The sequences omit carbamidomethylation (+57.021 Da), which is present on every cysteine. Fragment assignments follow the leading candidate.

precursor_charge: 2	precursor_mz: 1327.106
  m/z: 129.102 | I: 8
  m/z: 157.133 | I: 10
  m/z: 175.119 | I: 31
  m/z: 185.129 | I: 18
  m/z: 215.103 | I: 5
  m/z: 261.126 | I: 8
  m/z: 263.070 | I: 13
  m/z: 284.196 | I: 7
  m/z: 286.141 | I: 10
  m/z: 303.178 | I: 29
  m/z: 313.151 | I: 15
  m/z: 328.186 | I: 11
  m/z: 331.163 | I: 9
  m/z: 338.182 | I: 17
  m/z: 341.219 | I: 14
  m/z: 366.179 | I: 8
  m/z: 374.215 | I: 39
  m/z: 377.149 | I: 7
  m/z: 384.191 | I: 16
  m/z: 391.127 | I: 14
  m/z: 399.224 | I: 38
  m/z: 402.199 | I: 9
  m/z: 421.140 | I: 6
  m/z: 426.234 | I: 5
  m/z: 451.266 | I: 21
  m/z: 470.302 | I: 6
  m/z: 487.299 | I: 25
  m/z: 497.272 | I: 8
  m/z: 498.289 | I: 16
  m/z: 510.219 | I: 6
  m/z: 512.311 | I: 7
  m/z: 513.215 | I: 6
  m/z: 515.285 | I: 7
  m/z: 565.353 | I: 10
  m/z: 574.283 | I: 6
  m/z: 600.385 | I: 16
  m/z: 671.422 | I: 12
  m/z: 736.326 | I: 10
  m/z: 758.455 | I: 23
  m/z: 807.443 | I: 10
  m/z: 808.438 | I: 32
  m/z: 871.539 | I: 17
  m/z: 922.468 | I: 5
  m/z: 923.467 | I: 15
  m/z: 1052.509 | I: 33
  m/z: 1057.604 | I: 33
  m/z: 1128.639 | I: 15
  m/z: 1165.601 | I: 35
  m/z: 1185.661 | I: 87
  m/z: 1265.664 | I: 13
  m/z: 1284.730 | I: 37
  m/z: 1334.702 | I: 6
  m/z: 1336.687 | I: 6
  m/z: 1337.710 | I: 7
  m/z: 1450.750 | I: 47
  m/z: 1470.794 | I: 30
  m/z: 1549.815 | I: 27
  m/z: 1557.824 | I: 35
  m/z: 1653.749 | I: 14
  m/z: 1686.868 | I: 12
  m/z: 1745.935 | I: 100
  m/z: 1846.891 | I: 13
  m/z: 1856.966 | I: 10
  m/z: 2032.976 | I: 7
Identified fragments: {"y1 +R": 175.119, "y3 +GA": 303.178, "y4 +A": 374.215, "y5 +L": 487.299, "y6 +L": 600.385, "y7 +A": 671.422, "y8 +S": 758.455, "y9 +L": 871.539, "y11 +GE": 1057.604, "y12 +A": 1128.639, "y13 +G": 1185.661, "y14 +V": 1284.730, "y16 +GE": 1470.794, "y17 +S": 1557.824, "y18 +E": 1686.868, "y19 +C": 1846.891, "y21 +GE": 2032.976, "GEV internal": 286.141, "SADM(ox) internal": 421.140}
Candidate sequences:
1. LSADM(ox)SGECESGEVGAGELSALLAGAR (0.99)
Mods: oxidation on M5; Elemental formula: C106H177N31O44S2; Theoretical neutral mass: 2652.2007 Da; Backbone bonds with an ion: 17 of 26; From protein: ubiquitinyl hydrolase 1 (LOC118274484, A0A9R0DTM8); Organism: Spodoptera frugiperda; Neutral mass: 2652.197 Da

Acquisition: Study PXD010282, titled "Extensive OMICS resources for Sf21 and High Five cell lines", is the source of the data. Organisms in this study: Spodoptera frugiperda and Trichoplusia ni. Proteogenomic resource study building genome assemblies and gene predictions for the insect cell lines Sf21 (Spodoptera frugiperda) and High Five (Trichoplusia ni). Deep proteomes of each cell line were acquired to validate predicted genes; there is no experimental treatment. Proteins were digested with trypsin. Note that fragments of known charge are reported as if singly charged.